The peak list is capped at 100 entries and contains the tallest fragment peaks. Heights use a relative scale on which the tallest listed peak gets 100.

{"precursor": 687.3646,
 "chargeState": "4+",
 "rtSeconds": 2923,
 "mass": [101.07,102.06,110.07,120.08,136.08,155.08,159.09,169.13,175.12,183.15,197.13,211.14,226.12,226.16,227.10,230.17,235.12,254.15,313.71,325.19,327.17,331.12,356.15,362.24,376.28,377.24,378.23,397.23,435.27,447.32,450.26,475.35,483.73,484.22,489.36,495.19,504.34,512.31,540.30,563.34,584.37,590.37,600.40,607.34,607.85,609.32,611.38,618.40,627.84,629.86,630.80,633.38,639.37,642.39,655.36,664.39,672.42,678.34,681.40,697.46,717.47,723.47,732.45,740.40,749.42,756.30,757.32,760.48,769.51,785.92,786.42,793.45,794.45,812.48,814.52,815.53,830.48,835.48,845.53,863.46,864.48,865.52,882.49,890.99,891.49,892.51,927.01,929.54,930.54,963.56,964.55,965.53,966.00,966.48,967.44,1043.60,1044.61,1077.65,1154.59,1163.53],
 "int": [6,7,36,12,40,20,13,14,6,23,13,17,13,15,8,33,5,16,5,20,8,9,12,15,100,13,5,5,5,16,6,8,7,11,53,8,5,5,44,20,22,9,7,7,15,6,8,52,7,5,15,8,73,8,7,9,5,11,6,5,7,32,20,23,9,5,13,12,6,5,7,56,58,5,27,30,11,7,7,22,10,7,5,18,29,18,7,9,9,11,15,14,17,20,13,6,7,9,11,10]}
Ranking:
- (tmt)-GYIWNYGALPQTWEDPHLK(tmt) [0.99]
PTMs: a TMT 6/10/11-plex tag on the N-terminus and a TMT 6/10/11-plex tag on K19; Elemental formula: C125[13C]8H190N28[15N]2O33; Calculated mass: 2745.4321 Da; Share of listed intensity explained: 29%; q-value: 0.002; From protein: inorganic diphosphatase (Ppa2, D4A830); Protein positions: 132-150; Taxon: Rattus norvegicus
Peak assignments: 101.07 is imm. Q | 102.06 is imm. E | 110.07 is imm. H | 136.08 is imm. Y | 159.09 is imm. W | 230.17 is tag ion | 313.71 is y3++ | 327.17 is internal PQT | 362.24 is y4++ | 376.28 is y1 | 450.26 is b2 | 489.36 is y2 | 563.34 is b3 | 627.84 is y8++ | 723.47 is y4 | 740.40 is y10++ | 749.42 is b4 | 757.32 is internal PQTWED | 863.46 is b5 | 1154.59 is b8

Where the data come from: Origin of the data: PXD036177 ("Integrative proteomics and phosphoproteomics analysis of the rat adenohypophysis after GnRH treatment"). The biological source of the sample is Rattus norvegicus. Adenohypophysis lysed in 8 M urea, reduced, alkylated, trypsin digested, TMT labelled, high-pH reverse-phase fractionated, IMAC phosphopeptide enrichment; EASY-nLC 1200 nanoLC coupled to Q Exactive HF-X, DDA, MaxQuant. Recorded for this sample: material: adenohypophysis; multiplexed conditions: negative control and GnRH (gonadorelin) treated. Enzyme used for proteolysis: trypsin. Fragmented using HCD.